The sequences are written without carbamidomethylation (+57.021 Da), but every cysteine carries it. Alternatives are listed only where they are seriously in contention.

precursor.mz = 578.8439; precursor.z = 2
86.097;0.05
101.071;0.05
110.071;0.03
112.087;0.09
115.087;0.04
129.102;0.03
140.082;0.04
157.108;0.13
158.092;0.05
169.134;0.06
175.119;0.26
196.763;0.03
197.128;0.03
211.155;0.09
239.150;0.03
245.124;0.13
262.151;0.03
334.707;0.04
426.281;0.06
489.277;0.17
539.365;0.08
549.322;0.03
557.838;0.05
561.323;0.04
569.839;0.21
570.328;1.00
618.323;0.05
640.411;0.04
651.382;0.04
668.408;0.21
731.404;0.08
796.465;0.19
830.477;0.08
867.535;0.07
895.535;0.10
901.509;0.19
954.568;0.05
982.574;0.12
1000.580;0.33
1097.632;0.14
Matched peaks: 86.10 (imm. L/I); 101.07 (imm. Q); 112.09 (imm. R-NH3); 157.11 (y1-H2O); 158.09 (y1-NH3); 175.12 (y1); 239.15 (b2-NH3); 245.12 (y2-NH3); 262.15 (y2); 334.71 (b6++); 426.28 (b4); 489.28 (y4); 539.37 (b5); 569.84 (parent-H2O++); 570.33 (parent-NH3++); 618.32 (y5); 640.41 (a6); 651.38 (b6-NH3); 668.41 (b6); 731.40 (y6); 796.47 (b7); 830.48 (y7); 867.54 (a8); 895.54 (b8); 901.51 (y8); 954.57 (a9); 982.57 (b9); 1000.58 (y9)
Peptide: RVAVLEQVSR (0.99)
Modified residues: none
Share of listed intensity explained: 87%
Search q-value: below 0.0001
Taxon: Sordaria macrospora

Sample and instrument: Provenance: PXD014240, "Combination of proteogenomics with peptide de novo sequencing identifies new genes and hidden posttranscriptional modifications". The biological material was derived from Sordaria macrospora. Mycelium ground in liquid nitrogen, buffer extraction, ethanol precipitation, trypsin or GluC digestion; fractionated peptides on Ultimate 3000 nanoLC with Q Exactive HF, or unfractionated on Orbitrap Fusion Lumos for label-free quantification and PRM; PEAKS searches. Recorded for this sample: strain: R19027 (wild type); genotype: wild type; genome: PRJNA391581; material: mycelium; time: 7 days; medium: BMM liquid medium; method: trypsin digestion, pH 8. Proteolysis: trypsin.